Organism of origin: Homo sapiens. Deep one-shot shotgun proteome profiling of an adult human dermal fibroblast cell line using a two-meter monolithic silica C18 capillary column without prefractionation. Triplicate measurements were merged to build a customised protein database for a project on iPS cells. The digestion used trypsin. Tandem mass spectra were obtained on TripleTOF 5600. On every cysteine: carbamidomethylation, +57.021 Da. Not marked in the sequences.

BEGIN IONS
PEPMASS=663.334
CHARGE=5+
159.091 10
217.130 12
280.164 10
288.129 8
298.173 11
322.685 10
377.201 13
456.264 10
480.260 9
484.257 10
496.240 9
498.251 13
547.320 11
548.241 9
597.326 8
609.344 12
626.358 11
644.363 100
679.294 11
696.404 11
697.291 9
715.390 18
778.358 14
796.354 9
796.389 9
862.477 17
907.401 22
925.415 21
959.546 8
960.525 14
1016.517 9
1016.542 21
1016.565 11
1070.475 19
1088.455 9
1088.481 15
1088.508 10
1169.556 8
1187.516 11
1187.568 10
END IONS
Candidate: EALDHMVEYVAQNTPVTWLVGPFAPGITEK
Certainty: good, 90%
Formula: C152H230N36O45S
Taxon: Homo sapiens
Neutral mass: 3311.634 Da
Order taken from the database: E1-M6, V10-V20, P25-I27, T28-K30
What each peak is: y6+ at 644.363, b8-H2O+ at 907.401, y10+ at 1016.542, b8+ at 925.415, b9-H2O+ at 1070.475, y7+ at 715.390, y8+ at 862.477, b9+ at 1088.481, b7-H2O+ at 778.358, y3+ at 377.201, y6-H2O+ at 626.358, b6-H2O+ at 679.294, internal PVTWLV at 696.404, internal WLVG at 456.264, Imm-W at 159.091, internal PVTW at 484.257, y6++ at 322.685, y9++ at 480.260, b5-H2O+ at 548.241, b6+ at 697.291, b7+ at 796.354